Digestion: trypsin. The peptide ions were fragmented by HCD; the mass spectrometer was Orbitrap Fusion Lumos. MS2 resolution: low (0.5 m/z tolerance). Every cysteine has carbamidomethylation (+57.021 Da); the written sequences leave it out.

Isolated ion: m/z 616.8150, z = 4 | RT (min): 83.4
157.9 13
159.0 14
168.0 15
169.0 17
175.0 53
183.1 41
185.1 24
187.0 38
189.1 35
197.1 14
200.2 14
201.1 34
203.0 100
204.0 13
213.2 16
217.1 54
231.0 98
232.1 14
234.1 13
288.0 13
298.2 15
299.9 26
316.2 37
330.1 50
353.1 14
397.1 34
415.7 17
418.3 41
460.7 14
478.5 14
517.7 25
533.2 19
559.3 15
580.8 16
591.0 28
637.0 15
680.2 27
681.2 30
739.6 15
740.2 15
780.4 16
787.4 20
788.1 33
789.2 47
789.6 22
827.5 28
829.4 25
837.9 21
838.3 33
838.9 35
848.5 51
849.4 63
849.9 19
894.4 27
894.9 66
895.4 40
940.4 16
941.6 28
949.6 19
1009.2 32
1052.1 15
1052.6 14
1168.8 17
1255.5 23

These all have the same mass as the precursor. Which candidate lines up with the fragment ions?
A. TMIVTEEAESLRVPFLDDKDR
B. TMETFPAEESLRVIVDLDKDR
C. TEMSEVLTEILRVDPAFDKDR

Candidate C: TEMSEVLTEILRVDPAFDKDR.

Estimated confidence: secure
Peak annotations:
175.0 y1
203.0 a2
213.2 b2-H2O
231.0 b2
418.3 y3
533.2 y4
680.2 y5
787.4 y13++
838.3 y14++
848.5 y7
894.9 y15++
1052.1 y18++